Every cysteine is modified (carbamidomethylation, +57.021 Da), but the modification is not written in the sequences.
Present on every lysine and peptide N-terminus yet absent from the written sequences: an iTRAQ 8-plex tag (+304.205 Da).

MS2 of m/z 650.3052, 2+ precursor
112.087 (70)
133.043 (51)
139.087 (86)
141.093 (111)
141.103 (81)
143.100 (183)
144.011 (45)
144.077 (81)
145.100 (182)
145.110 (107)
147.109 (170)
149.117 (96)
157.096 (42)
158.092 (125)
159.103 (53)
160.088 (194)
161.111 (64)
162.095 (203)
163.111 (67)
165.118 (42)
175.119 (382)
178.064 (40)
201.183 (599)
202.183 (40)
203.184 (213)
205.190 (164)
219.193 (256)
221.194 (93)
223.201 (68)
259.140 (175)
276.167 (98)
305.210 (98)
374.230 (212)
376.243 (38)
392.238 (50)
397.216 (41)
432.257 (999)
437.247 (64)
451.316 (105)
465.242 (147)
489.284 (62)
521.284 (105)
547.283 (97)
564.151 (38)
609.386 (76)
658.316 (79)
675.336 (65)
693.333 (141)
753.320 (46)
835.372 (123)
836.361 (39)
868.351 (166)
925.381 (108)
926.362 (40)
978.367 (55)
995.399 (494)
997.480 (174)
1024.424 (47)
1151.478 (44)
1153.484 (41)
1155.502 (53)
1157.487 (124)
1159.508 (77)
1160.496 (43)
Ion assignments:
y1 +R 175.119
y2 +T 276.167
y4 +GV 432.257
y5 +D 547.283
y6 +Q 675.336
y7 +C 835.372
b1 +C 465.242
b4 +CQD 868.351
b5 +G 925.381
y1-NH3 158.092
y2-NH3 259.140
y6-NH3 658.316
a1 437.247
imm(R-NH3) 112.087
imm(C(cam)) 133.043
whole tag 305.210
Match: CCQDGVTR
Chance of being right: 99%
PTMs: only the fixed ones | Calculated monoisotopic mass: 1298.6014 Da | Error: -4.3 ppm | Backbone bonds with an ion: 7 of 7 | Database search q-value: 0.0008 | Neutral mass: 1298.596 Da | Order taken from the database: none

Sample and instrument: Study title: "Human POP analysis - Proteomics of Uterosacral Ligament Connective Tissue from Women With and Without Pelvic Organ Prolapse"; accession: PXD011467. The sample is from Homo sapiens. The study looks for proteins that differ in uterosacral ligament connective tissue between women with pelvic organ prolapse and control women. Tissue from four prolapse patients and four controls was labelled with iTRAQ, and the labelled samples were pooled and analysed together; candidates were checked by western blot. The sample: material: uterosacral ligament connective tissue. The proteins were cleaved with trypsin. Measurements were performed with Q Exactive as the instrument.